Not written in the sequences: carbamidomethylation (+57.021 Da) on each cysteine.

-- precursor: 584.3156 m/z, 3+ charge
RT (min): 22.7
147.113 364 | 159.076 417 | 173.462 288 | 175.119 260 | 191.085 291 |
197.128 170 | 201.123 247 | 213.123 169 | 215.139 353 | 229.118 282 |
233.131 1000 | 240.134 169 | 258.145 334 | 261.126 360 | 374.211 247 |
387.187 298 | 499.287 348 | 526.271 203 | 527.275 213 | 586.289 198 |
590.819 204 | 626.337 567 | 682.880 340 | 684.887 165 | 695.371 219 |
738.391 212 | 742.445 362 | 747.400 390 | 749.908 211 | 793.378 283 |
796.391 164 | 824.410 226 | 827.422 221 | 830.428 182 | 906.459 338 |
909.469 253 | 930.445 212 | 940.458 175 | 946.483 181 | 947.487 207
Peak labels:
- 147.113: y1
- 159.076: b2
- 240.134: b3-H2O
- 258.145: b3
- 387.187: b4
- 590.819: y11 2+
- 626.337: y12 2+
- 682.880: y13 2+
- 738.391: y14-H2O 2+
- 742.445: y7
- 747.400: y14 2+
Call: TGVEIASVDHPAEGLKK
Probability correct: 90%
Elemental formula: C76H127N21O26
Mass error: -0.7 ppm
Share of listed intensity explained: 32%

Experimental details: Cleavage enzyme: trypsin. Which instrument and fragmentation? Orbitrap Fusion and HCD.